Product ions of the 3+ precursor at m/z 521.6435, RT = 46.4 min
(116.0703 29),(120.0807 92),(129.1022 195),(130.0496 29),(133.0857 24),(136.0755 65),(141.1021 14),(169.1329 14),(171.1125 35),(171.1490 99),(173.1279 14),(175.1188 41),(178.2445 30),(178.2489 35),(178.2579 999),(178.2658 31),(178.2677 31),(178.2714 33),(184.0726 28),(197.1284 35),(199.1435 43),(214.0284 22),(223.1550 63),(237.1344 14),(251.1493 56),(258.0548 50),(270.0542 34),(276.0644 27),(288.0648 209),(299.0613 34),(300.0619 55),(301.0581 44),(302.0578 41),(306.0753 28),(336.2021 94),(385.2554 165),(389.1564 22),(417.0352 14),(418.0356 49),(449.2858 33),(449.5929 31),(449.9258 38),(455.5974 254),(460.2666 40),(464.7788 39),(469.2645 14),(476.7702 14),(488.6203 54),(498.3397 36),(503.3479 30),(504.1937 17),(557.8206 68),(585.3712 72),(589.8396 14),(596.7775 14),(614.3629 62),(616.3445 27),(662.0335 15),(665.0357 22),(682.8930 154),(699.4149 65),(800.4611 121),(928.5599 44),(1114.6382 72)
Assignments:
| m/z | ion |
|---|---|
| 175.1188 | y1 +R |
| 385.2554 | y3 +PL |
| 498.3397 | y4 +L |
| 585.3712 | y5 +S |
| 699.4149 | y6 +N |
| 800.4611 | y7 +T |
| 928.5599 | y8 +K |
| 464.7788 | y8++ |
| 1114.6382 | y9 +W |
| 557.8206 | y9++ |
| 614.3629 | y10++ +I |
| 682.8930 | y11++ +H |
| 455.5974 | y11+++ |
| 488.6203 | y12+++ +V |
| 199.1435 | b2 +VV |
| 336.2021 | b3 +H |
| 449.2858 | b4 +I |
| 589.8396 | b10++ |
| 171.1490 | a2 |
Shortlist: {"VVHIWKTNSLPLR": "almost certain, 99%"}
Formula: C73H119N21O17; Theoretical neutral mass: 1561.9093 Da; Species: Homo sapiens; Residues the ladder does not order: P11-L12

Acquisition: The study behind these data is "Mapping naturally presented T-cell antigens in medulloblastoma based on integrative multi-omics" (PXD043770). Biological source: Homo sapiens. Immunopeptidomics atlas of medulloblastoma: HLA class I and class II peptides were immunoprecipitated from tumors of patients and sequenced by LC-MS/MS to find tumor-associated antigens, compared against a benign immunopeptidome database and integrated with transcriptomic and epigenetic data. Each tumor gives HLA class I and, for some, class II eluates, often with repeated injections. Conditions of this sample: material: brain tumor tissue; clinical group: medulloblastoma; extract: HLA class II immunoprecipitation (Tü39 and L243). Note that the peptides were measured with no protease digestion. Acquisition details: instrument Orbitrap Fusion Lumos, fragmentation HCD.